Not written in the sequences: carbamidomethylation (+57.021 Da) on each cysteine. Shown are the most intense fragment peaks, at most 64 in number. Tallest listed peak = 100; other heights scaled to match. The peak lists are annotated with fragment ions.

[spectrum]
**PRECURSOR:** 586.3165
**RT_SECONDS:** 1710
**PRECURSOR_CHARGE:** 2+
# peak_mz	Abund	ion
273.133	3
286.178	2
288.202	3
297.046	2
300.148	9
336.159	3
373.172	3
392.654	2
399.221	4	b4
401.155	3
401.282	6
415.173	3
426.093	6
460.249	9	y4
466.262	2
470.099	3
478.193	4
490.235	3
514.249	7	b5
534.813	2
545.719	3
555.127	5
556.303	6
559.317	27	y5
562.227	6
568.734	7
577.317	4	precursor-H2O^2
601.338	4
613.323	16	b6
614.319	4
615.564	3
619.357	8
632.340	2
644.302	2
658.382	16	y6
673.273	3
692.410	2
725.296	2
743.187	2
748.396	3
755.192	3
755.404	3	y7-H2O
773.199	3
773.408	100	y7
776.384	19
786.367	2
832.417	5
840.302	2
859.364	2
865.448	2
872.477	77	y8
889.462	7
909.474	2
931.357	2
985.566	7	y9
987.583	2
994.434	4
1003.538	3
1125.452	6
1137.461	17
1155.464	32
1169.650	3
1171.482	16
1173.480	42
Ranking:
#1 GELVDVVVEGR, confident
Elemental formula: C50H86N14O18
Mass error: -5.1 ppm
Intensity explained: 48%
From protein: Uncharacterized protein (PDIGIT_LOCUS14658, A0A9W4USD9)
Location: 100-110
Residues the ladder does not order: G1-E2, V8-R11

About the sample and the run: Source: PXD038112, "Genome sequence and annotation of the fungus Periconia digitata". The biological material was derived from Periconia digitata. The sample: strain: Y3 (CNCM I-4278); material: mycelium. Protease: trypsin. What were the spectra measured on? timsTOF Pro.